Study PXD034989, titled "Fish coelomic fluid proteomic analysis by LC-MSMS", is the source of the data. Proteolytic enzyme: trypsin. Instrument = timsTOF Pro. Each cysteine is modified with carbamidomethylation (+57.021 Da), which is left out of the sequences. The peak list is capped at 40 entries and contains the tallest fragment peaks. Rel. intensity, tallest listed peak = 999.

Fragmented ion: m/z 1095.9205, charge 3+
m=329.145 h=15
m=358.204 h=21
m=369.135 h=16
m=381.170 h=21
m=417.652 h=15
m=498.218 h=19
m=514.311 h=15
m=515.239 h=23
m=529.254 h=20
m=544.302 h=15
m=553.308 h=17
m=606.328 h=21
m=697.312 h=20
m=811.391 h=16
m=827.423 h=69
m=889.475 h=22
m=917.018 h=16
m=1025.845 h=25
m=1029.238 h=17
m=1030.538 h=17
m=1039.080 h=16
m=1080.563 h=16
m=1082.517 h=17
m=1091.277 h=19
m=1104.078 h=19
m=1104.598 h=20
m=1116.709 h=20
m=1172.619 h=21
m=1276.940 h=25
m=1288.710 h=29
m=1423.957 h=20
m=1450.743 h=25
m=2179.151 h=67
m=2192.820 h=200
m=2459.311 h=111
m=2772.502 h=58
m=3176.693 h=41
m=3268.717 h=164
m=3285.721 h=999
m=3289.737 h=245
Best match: ISNAEAQIVEILNHLVTFNVATVHEDAPLK
Match probability: 60%
Precursor neutral mass: 3284.740 Da
Marked peaks:
- b5-NH3, 498.22
- b5, 515.24
- b7-NH3, 697.31
- b8, 827.42
- y10, 1080.56
- y22, 2459.31